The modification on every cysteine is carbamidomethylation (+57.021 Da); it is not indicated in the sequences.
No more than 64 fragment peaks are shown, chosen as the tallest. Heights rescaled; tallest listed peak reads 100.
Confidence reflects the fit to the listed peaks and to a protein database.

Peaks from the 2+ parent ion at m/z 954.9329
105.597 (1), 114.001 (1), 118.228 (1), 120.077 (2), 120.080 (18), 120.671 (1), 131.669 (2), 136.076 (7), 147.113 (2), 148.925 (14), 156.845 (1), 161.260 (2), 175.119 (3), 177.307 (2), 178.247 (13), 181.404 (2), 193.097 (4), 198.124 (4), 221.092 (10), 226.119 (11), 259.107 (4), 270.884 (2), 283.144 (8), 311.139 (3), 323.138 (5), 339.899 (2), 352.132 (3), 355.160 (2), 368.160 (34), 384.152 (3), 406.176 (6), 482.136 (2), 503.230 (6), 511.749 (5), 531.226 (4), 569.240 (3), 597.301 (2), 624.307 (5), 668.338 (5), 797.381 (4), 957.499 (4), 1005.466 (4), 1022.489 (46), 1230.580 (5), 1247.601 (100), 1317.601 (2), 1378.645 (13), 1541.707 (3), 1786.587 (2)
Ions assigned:
y1 +R: 175.119
y5: 597.301
y6 +A: 668.338
y7 +E: 797.381
y9 +PQ: 1022.489
y9++: 511.749
y11 +PQ: 1247.601
y11++: 624.307
y12 +M: 1378.645
y13 +Y: 1541.707
b2 +GY: 221.092
b3 +F: 368.160
b4 +Y: 531.226
y9-NH3: 1005.466
y9-NH3++: 503.230
y11-NH3: 1230.580
a2: 193.097
int. PQ-CO: 198.124
int. PQ: 226.119
int. YF-CO: 283.144
int. YF: 311.139
int. PQE: 355.160
immonium F: 120.080
immonium Y: 136.076
Best match: GYFYMPQPQEASSTFR [0.99]
Elemental formula: C87H121N21O26S
Theoretical neutral mass: 1907.8512 Da
Precursor error: +0.0 ppm
Bond coverage: 9 of 15
Precursor neutral mass: 1907.851 Da

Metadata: The sample analysed here came from Prevotella intermedia ATCC 25611 = DSM 20706. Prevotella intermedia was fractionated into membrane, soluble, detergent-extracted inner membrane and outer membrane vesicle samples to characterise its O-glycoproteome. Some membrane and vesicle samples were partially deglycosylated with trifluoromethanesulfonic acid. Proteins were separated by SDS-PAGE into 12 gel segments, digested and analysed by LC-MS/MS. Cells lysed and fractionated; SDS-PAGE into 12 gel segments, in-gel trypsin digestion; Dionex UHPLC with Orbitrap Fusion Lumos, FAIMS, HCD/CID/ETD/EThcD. Sample details: strain: ATCC 25611. Digested with trypsin. Data were collected on Orbitrap Fusion Lumos.